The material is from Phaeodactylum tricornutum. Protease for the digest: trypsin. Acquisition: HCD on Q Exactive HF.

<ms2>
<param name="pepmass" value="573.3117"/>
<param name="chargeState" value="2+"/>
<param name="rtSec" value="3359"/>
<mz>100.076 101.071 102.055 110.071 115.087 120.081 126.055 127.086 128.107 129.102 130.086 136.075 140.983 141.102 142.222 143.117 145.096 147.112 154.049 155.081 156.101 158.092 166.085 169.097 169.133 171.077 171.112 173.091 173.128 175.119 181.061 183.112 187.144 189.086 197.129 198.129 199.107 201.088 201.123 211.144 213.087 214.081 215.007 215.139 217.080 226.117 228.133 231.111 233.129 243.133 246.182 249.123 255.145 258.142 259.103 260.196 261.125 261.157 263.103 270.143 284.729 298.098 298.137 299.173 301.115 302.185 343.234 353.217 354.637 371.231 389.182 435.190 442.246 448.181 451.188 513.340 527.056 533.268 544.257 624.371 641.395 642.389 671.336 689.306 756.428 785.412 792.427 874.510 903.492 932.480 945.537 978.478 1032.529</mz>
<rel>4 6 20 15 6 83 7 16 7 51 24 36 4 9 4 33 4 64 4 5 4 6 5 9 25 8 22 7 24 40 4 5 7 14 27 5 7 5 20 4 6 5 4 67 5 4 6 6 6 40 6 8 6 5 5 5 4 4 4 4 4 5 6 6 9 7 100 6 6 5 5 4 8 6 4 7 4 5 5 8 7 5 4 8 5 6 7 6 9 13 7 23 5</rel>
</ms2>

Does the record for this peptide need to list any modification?
Negative.

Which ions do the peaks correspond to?
y1 +K (147.11) | y2 +V (246.18) | y3 +P (343.23) | y5 +GL (513.34) | y6 +Q (641.40) | y7 +D (756.43) | y8 +F (903.49) | y9 +E (1032.53) | b2 +IE (243.13) | y1-H2O (129.10) | y1-NH3 (130.09) | y6-NH3 (624.37) | a2 (215.14) | QGL internal (299.17) | DQG internal (301.12) | FDQG internal (448.18) | immonium Q (101.07) | immonium E (102.06) | immonium F (120.08)

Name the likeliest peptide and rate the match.
1) IEFDQGLPVK [0.99]